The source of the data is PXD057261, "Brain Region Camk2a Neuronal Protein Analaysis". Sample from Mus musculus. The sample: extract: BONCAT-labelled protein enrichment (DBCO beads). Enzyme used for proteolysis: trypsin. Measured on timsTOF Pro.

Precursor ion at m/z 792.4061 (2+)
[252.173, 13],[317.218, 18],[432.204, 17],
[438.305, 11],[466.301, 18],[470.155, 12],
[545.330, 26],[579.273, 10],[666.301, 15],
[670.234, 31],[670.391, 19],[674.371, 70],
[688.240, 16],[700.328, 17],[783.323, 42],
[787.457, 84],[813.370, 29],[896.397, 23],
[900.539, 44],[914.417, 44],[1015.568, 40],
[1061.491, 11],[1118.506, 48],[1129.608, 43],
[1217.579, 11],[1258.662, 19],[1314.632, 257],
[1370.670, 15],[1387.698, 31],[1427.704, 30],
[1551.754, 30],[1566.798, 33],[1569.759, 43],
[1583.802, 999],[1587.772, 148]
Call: (fo)-KLPVGFTFSFPC(cam)R
Est. probability: 0.85
Modified residues: formylation on the N-terminus and carbamidomethylation on C12
Elemental formula: C75H110N18O18S
Calculated monoisotopic mass: 1582.7966 Da
Share of listed intensity explained: 67%
Organism: Mus musculus
Observed mass: 1582.798 Da
Stretches of unproven order: P11-R13
Assigned peaks: 432.204 [y(3)+] | 579.273 [y(4)+] | 666.301 [y(5)+] | 813.370 [y(6)+] | 914.417 [y(7)+] | 1061.491 [y(8)+] | 1118.506 [y(9)+] | 1217.579 [y(10)+] | 1314.632 [y(11)+] | 1427.704 [y(12)+] | 466.301 [b(4)+] | 670.391 [b(6)+] | 896.397 [y(7)-H2O+] | 252.173 [b(2)-H2O+] | 438.305 [a(4)+] | 1583.802 [parent+]